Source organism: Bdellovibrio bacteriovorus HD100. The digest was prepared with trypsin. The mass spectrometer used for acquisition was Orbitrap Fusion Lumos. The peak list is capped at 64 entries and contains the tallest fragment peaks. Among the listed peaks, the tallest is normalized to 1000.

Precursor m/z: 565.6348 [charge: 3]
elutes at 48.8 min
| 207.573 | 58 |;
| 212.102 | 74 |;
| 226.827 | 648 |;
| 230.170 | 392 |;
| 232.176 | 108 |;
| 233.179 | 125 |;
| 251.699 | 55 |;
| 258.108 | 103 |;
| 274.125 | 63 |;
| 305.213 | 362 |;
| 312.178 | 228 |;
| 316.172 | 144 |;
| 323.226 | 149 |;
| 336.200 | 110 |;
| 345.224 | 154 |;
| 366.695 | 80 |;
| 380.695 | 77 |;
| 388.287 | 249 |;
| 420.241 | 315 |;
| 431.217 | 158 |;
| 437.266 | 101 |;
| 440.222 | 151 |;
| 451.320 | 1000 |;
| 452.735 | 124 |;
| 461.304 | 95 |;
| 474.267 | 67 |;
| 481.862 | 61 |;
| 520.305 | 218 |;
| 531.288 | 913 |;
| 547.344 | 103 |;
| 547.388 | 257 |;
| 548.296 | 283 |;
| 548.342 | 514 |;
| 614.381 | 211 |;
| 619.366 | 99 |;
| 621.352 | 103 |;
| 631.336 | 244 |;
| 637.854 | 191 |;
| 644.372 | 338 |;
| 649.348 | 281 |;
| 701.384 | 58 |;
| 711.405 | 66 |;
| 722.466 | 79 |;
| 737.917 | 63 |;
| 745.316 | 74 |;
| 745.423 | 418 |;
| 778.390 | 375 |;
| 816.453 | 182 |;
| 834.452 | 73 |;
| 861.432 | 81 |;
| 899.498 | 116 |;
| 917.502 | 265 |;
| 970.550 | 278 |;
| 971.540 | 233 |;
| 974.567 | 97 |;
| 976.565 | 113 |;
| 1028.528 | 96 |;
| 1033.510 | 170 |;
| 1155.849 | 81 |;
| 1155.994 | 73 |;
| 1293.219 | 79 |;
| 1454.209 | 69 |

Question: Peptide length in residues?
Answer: Number of residues: 13.

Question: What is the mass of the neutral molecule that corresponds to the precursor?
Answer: From (m/z − 1.00728) × 3 we get 1693.883 Da.

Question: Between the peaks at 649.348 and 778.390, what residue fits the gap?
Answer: Gap of 129.042 observed, consistent with residue mass 129.043 for glutamate (E).

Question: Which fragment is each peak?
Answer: 345.224 -> y3 | 474.267 -> y4 | 531.288 -> y5 | 644.372 -> y6 | 745.423 -> y7 | 816.453 -> y8 | 917.502 -> y9 | 420.241 -> b1 | 548.296 -> b2 | 649.348 -> b3 | 778.390 -> b4 | 899.498 -> y9-18 | 1028.528 -> y10-18 | 631.336 -> b3-18 | 861.432 -> b5-18 | 1033.510 -> b7-18 | 520.305 -> a2 | 621.352 -> a3 | 258.108 -> int. GEA | 305.213 -> tag ion

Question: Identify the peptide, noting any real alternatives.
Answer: (+304.21)-DQTETATLGEAVR
Posterior probability: 0.99

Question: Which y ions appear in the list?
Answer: y3, y4, y5, y6, y7, y8 and y9.

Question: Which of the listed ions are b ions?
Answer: b1, b2, b3 and b4.